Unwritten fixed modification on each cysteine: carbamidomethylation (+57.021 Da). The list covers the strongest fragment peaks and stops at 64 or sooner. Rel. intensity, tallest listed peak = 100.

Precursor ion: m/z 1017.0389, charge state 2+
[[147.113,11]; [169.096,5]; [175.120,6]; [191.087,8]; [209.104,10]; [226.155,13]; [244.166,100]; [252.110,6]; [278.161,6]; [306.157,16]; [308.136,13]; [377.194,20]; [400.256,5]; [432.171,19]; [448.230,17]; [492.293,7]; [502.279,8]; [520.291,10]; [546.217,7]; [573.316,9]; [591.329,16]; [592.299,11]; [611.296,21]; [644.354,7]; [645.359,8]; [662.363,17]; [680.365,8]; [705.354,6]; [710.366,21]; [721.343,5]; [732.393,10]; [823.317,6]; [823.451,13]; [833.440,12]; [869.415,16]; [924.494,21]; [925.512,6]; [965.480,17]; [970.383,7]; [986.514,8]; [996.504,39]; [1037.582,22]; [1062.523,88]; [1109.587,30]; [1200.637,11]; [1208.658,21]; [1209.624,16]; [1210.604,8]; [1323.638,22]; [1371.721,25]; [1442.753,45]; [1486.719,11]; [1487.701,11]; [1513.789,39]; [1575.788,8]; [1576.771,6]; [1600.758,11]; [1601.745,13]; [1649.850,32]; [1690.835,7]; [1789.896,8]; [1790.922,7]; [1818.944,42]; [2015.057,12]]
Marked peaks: 147.11 (y1) | 244.17 (y2) | 400.26 (y4) | 645.36 (y7) | 732.39 (y8) | 833.44 (y9) | 996.50 (y10) | 1109.59 (y11) | 1208.66 (y12) | 1371.72 (y13) | 1442.75 (y14) | 1513.79 (y15) | 1818.94 (y18) | 520.29 (b5) | 591.33 (b6) | 662.36 (b7) | 924.49 (b9) | 1037.58 (b10) | 1200.64 (b11) | 1690.84 (b17) | 1789.90 (b18) | 226.16 (y2-H2O) | 502.28 (b5-H2O) | 573.32 (b6-H2O) | 644.35 (b7-H2O) | 492.29 (a5) | 169.10 (internal-PA) | 209.10 (internal-AH) | 306.16 (internal-PAH) | 377.19 (internal-PAHA) | 448.23 (internal-PAHAA) | 611.30 (internal-PAHAAY)
Candidate: LTPAHAAYVIYTSGSTGVPK (confidence 0.99)
Modified residues: none; Molecular formula: C93H145N23O28; Theoretical neutral mass: 2032.0629 Da; Share of listed intensity explained: 59%; Cleavages seen: 14 of 19; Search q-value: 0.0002; Measured neutral mass: 2032.063 Da; Residues whose order the peaks leave open: L1-T2, P3-H5, G14-T16

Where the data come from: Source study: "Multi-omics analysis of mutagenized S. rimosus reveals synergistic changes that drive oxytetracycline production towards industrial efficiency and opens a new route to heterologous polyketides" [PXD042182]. The sample was sourced from Streptomyces rimosus subsp. rimosus. Experimental condition: material: cells. Protease for the digest: trypsin. Spectrometer: Q Exactive HF. The peak lists were processed by MaxQuant, which moves fragments of known charge to their 1+ m/z.